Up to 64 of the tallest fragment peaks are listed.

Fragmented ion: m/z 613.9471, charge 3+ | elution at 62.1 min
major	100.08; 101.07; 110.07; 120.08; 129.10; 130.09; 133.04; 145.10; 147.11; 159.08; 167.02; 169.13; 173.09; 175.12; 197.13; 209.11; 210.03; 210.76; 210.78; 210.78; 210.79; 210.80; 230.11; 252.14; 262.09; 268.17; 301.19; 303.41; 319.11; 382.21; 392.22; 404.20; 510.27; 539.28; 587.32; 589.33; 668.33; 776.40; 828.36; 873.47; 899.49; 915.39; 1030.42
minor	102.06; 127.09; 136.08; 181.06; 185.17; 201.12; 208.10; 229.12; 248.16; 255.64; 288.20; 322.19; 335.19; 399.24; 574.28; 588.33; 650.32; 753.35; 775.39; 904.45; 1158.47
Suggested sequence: ATPVANQQDSC(+57.02)EFGSTK [confident, 99%]
PTMs: carbamidomethylation on C11
Monoisotopic mass: 1838.8105 Da
Backbone bonds with an ion: 11 of 16
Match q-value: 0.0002
Protein match: Phosphate carrier protein, mitochondrial (Mpcp2, Q9XZE4)
Position in protein: 44-60
Specificity: one end was not made by the enzyme
Peak annotations:
101.07: Q immonium
102.06: E immonium
120.08: F immonium
129.10: y1-H2O+
130.09: y1-NH3+
133.04: C(cam) immonium
145.10: a2+
147.11: y1+
173.09: b2+
248.16: y2+
252.14: b3-H2O+
268.17: int(PVA)
335.19: y3+
382.21: int(PVAN)
392.22: y4+
510.27: int(PVANQ)
539.28: y5+
650.32: y6-H2O+
668.33: y6+
828.36: y7+
915.39: y8+
1030.42: y9+
1158.47: y10+

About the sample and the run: Sample organism: Drosophila melanogaster. The protease here was trypsin. Which fragmentation method? HCD.